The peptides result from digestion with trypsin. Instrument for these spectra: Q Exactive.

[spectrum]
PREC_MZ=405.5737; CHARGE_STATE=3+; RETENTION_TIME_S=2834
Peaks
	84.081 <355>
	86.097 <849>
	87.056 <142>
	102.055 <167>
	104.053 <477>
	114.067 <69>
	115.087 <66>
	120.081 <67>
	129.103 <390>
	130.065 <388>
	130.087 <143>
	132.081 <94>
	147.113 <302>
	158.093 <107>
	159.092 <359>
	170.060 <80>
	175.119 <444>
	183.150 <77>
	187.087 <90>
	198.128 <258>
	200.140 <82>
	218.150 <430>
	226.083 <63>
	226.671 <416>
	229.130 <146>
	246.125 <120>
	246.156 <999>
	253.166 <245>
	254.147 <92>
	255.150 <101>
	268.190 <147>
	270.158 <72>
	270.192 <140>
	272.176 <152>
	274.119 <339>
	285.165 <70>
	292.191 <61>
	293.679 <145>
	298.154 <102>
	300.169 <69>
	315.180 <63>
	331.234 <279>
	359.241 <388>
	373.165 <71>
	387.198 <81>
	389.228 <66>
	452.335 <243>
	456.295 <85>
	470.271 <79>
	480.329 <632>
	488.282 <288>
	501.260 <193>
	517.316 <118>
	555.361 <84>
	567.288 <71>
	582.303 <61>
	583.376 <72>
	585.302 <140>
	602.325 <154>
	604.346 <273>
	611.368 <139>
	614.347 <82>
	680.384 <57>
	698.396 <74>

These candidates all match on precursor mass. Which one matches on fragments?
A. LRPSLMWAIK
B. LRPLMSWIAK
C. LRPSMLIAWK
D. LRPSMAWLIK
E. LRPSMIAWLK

Chosen: B (LRPLMSWIAK). A count of matched b and y ions gives 5 for A, 9 for B, 4 for C, 2 for D and 4 for E.

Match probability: 0.99
Ion assignments:
86.097 → imm. L/I
480.329 → b4
104.053 → imm. M
175.119 → b3-H2O++
218.150 → y2
129.103 → y1-H2O
159.092 → imm. W
84.081 → imm. K-NH3
147.113 → y1
331.234 → y3
604.346 → y5
253.166 → b2-NH3
452.335 → a4
130.087 → y1-NH3
270.192 → b2
611.368 → b5
517.316 → y4
200.140 → y2-H2O
698.396 → b6
583.376 → a5
Likely interfering peptide: KWWLNELAR, 3+, precursor 405.89. Ions: y2 246.156, b2 315.180, y3 359.241, y4 488.282, b3 501.260, y5 602.325, b4 614.347